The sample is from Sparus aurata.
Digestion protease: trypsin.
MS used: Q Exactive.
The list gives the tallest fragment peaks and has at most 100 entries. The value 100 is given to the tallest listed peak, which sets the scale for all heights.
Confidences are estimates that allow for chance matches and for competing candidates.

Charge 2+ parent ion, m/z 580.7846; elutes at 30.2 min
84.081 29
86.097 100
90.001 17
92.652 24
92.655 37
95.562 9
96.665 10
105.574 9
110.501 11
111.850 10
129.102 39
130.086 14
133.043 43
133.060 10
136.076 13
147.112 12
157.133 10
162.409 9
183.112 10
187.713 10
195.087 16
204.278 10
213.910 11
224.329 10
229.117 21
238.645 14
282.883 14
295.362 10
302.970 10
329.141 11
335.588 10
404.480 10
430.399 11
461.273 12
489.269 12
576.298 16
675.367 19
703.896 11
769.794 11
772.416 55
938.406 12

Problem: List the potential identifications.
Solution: IDC(cam)PVDGSAVK
ID confidence: almost certain, 99%
Other possibilities: none

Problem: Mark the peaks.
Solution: y1 147.112 | y5 461.273 | y6 576.298 | y7 675.367 | y8 772.416 | b2 229.117 | y1-H2O 129.102 | y1-NH3 130.086 | imm. K-NH3 84.081 | imm. L/I 86.097 | imm. C(cam) 133.043

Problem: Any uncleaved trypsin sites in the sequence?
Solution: Count: 0.